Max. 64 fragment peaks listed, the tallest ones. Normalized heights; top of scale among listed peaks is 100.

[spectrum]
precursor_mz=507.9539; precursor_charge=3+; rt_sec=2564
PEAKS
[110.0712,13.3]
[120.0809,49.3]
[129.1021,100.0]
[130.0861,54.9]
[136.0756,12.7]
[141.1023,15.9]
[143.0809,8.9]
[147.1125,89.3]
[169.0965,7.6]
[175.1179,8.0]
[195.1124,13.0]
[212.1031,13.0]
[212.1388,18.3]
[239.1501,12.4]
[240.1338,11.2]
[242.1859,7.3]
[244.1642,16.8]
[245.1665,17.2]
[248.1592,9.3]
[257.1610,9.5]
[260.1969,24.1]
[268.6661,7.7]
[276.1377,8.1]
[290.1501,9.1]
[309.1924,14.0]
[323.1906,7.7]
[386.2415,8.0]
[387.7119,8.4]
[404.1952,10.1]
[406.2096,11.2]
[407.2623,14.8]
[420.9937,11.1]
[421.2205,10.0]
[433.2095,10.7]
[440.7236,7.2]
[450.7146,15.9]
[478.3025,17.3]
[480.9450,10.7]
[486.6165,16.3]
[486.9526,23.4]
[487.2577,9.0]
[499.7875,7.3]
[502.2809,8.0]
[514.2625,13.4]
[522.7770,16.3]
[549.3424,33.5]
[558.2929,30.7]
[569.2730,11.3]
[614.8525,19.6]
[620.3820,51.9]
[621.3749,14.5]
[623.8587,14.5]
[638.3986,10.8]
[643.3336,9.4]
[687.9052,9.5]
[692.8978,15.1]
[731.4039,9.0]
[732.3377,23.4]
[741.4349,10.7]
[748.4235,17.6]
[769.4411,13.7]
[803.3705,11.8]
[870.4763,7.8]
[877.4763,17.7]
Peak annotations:
147.11	y1 +K
260.20	y2 +I
407.26	y3 +F
478.30	y4 +A
549.34	y5 +A
620.38	y6 +A
748.42	y7 +Q
877.48	y8 +E
623.86	y11++ +QKI
687.91	y12++ +K
276.14	b2 +M(ox)K
404.20	b3 +Q
323.19	b5++ +KI
387.71	b6++ +E
487.26	b8++ +QA
522.78	b9++ +A
558.29	b10++ +A
129.10	y1-H2O
130.09	y1-NH3
242.19	y2-H2O
731.40	y7-NH3
614.85	y11-H2O++
212.14	b2-CH4SO
514.26	b9-NH3++
486.62	parent-CH4SO+++
502.28	parent-NH3+++
143.08	AA internal
257.16	KQ internal
290.15	AAF internal
120.08	immonium F
486.95	parent-CH4SO+++ isotope
Likeliest peptide: M(ox)KQKIEQAAAFIK
Certainty: 99%
PTMs: oxidation on M1; Calculated mass: 1520.8385 Da; Precursor mass error: +0.9 ppm; Intensity explained: 65%; Organism: Bacillus atrophaeus; Residues the ladder does not order: K4-I5

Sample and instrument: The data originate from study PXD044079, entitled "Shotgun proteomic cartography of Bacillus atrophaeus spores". Organism: Bacillus atrophaeus ATCC 9372. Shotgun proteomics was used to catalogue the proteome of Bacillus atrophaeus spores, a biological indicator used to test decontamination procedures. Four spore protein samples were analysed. Sample conditions: strain: ATCC 9372; material: spores; extract: SDS-PAGE single band, trypsin digest. Proteins were subjected to digestion with trypsin. Measured on Q Exactive HF.